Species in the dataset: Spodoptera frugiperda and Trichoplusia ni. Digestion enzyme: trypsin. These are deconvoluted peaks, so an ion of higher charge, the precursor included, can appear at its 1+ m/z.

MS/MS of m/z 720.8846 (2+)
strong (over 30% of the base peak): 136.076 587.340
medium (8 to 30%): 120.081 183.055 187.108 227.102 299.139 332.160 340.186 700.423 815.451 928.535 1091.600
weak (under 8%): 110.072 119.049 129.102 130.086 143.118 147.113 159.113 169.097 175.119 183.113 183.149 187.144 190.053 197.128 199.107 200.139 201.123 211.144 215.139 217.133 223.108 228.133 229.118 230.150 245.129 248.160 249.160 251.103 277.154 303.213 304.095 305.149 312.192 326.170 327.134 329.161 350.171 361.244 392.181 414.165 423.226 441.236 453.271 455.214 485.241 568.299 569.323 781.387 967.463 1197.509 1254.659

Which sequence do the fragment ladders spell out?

The precursor ion (m/z 720.8846, charge 2+) has a neutral mass of 1439.755 Da.

Beginning at water plus a proton (19.018), read the y ions from the C-terminus:
y1 147.113: +128.095 = K
y2 248.160: +101.047 = T
y3 361.244: +113.084 = L/I
y5 587.340: +226.096 = possibly E + P (order not shown)
y6 700.423: +113.083 = L/I
y7 815.451: +115.028 = D
y8 928.535: +113.084 = L/I
y9 1091.600: +163.065 = Y
y10 1254.659: +163.059 = Y
From the final y ion to the whole peptide (MH+): 186.10 = possibly S + V (order not shown)

b ladder from the N-terminus, baseline proton = 1.007:
b2 187.108: +186.101 = possibly S + V (order not shown)
b3 350.171: +163.063 = Y

Reading, N- to C-terminus: {186.101}YYLDL{226.096}LTK (unresolved stretches are given as masses). Read L as L or I.

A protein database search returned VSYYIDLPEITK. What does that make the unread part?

186.101 = VS (calculated 186.100)
226.096 = PE (calculated 226.095)
Total: 1439.755 Da calculated, 1439.755 Da from the precursor.

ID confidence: very high, 99%
Assigned peaks: 129.102 [y1-H2O], 130.086 [y1-NH3], 136.076 [imm Y], 147.113 [y1], 159.113 [a2], 169.097 [b2-H2O], 183.149 [int LP-CO], 187.108 [b2], 187.144 [int IT-CO], 197.128 [int IT-H2O], 199.107 [int PE-CO], 201.123 [int ID-CO], 211.144 [int LP], 215.139 [int IT], 223.108 [int SY-CO], 227.102 [int PE], 229.118 [int ID], 230.150 [y2-H2O], 248.160 [y2], 249.160 [int YI-CO], 251.103 [int SY], 277.154 [int YI], 299.139 [int YY-CO], 326.170 [int DLP], 327.134 [int YY], 332.160 [b3-H2O], 340.186 [int LPE], 350.171 [b3], 361.244 [y3], 392.181 [int YID], 414.165 [int SYY], 441.236 [int PEIT], 453.271 [int LPEI], 455.214 [int DLPE], 587.340 [y5], 700.423 [y6], 815.451 [y7], 928.535 [y8], 1091.600 [y9], 1254.659 [y10]